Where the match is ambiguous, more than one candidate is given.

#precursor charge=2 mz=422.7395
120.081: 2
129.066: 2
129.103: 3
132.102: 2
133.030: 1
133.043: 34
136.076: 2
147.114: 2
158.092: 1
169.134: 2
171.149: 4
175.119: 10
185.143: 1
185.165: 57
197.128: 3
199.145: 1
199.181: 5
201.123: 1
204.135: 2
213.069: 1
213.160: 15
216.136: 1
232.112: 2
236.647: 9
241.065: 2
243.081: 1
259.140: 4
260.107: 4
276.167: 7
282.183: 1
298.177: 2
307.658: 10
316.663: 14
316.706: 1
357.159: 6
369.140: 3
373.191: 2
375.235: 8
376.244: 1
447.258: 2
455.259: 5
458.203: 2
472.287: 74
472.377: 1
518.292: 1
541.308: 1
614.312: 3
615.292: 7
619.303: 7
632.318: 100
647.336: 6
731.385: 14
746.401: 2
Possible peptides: {"LVC(cam)PVTR": "firm"}
Molecular formula: C36H65N11O10S
Calculated mass: 843.4637 Da
Precursor error: +0.9 ppm
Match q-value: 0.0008
From protein: Carboxypeptidase N subunit 2 (CPN2, P22792)
Protein's organism: Homo sapiens
Observed mass: 843.464 Da
Residues whose order the peaks leave open: none
Peak annotations:
120.081: 2 "?"
129.066: 2 "?"
129.103: 3 "?"
132.102: 2 "?"
133.030: 1 "?"
133.043: 34 "immonium C(cam)"
136.076: 2 "?"
147.114: 2 "?"
158.092: 1 "y1-NH3"
169.134: 2 "PV-CO internal"
171.149: 4 "?"
175.119: 10 "y1"
185.143: 1 "?"
185.165: 57 "a2"
197.128: 3 "PV internal"
199.145: 1 "?"
199.181: 5 "?"
201.123: 1 "VT internal"
204.135: 2 "?"
213.069: 1 "?"
213.160: 15 "b2"
216.136: 1 "?"
232.112: 2 "VC(cam)-CO internal"
236.647: 9 "y4++"
241.065: 2 "?"
243.081: 1 "?"
259.140: 4 "y2-NH3"
260.107: 4 "VC(cam) internal"
276.167: 7 "y2"
282.183: 1 "?"
298.177: 2 "PVT internal"
307.658: 10 "y5-H2O++"
316.663: 14 "y5++"
316.706: 1 "?"
357.159: 6 "VC(cam)P internal"
369.140: 3 "?"
373.191: 2 "b3"
375.235: 8 "y3"
376.244: 1 "?"
447.258: 2 "?"
455.259: 5 "y4-NH3"
458.203: 2 "C(cam)PVT internal"
472.287: 74 "y4"
472.377: 1 "?"
518.292: 1 "?"
541.308: 1 "?"
614.312: 3 "y5-H2O"
615.292: 7 "y5-NH3"
619.303: 7 "?"
632.318: 100 "y5"
647.336: 6 "?"
731.385: 14 "y6"
746.401: 2 "?"

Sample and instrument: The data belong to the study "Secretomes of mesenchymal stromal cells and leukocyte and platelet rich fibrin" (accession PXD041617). Sample origin: Homo sapiens. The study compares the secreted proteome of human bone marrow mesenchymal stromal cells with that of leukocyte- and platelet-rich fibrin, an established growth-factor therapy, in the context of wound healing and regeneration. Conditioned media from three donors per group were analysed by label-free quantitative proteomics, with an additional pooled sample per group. Digested with trypsin. Instrument and fragmentation method: LTQ Orbitrap Elite, HCD.